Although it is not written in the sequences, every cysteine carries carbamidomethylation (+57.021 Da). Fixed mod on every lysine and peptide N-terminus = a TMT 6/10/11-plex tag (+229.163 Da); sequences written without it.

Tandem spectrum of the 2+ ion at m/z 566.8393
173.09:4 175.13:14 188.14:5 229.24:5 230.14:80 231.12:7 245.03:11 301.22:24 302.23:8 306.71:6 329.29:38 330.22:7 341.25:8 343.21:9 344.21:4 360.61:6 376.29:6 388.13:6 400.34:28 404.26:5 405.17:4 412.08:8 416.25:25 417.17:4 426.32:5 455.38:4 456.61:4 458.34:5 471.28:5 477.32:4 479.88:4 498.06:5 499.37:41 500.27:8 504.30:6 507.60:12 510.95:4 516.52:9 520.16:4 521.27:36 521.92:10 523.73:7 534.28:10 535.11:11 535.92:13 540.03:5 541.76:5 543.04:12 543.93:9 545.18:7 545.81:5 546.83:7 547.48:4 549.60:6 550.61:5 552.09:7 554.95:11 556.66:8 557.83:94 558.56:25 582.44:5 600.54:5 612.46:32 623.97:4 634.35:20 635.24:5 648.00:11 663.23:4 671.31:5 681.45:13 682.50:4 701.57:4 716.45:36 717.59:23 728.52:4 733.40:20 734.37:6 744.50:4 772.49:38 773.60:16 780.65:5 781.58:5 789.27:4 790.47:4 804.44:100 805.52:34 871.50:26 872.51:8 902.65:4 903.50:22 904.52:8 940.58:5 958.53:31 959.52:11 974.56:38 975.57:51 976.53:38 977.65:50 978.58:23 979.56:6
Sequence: VAVLCVSR, probability 99%
Elemental formula: C46[13C]4H90N13[15N]O13S | Calculated monoisotopic mass: 1131.6637 Da | Precursor mass error: +0.3 ppm | Explained intensity: 45% | Protein match: FAST kinase domain-containing protein 2, mitochondrial (FASTKD2, Q9NYY8) | Protein's organism: Homo sapiens | Observed mass: 1131.664 Da
Peak assignments: y7 at 804.44 | p-H2O++ at 557.83 | b3 at 499.37 | b1 at 329.29 | b5 at 772.49 | y4 at 521.27 | y7 M+1 at 805.52 | b4 at 612.46 | b7 at 958.53 | b2 at 400.34 | b6 at 871.50 | a1 at 301.22 | y6 at 733.40 | y5 at 634.35 | b5 M+1 at 773.60 | y1 at 175.13 | b7 M+1 at 959.52 | y3-H2O at 343.21 | b3 M+1 at 500.27 | b6 M+1 at 872.51 | y6 M+1 at 734.37 | y4-NH3 at 504.30 | a3 at 471.28 | b7-H2O at 940.58 | y5 M+1 at 635.24 | a5 at 744.50

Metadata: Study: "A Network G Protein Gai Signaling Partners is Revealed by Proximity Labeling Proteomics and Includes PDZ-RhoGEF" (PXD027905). The biological source of the sample is Homo sapiens. The protease used was trypsin. Fragmentation was carried out by CID, with Orbitrap Fusion as the instrument. Fragment masses are of low resolution, good to about 0.5 m/z.